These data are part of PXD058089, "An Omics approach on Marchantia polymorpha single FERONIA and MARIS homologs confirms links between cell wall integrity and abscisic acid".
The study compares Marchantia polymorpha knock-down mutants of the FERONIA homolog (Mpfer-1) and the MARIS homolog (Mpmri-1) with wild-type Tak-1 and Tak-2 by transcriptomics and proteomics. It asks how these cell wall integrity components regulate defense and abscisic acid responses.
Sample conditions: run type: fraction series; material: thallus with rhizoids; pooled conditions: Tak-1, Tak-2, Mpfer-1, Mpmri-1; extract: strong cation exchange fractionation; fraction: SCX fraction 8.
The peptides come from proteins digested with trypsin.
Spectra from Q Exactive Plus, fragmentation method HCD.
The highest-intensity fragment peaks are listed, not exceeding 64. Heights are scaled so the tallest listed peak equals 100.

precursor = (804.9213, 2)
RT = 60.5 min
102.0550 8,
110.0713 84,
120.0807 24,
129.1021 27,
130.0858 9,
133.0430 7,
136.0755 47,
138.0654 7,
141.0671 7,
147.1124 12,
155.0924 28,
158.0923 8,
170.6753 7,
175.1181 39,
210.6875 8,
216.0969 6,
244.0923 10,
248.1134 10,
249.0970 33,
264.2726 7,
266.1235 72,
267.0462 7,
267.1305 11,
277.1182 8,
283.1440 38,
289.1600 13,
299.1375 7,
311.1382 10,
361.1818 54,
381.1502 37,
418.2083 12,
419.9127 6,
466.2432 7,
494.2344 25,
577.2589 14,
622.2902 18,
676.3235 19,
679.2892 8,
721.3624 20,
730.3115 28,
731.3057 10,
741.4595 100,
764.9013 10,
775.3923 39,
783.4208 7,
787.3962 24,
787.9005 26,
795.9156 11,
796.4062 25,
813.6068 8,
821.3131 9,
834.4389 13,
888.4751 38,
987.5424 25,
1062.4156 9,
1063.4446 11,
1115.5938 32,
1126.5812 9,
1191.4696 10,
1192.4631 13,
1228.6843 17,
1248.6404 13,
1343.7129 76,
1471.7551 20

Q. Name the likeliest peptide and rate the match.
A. HQDIQVIVVTDGER
ID confidence: very high, 99%

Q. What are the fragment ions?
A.
ion	m/z
imm E	102.0550
imm H	110.0713
y1-NH3	158.0923
y1	175.1181
int QD-CO	216.0969
int QD	244.0923
b2-H2O	248.1134
b2-NH3	249.0970
b2	266.1235
y3	361.1818
b3	381.1502
b4	494.2344
y5	577.2589
b5	622.2902
y6	676.3235
b6	721.3624
y7	775.3923
parent-H2O^2	795.9156
parent-NH3^2	796.4062
b7	834.4389
y8	888.4751
y9	987.5424
y10	1115.5938
y11	1228.6843
y12	1343.7129

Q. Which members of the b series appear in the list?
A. b2, b3, b4, b5, b6 and b7.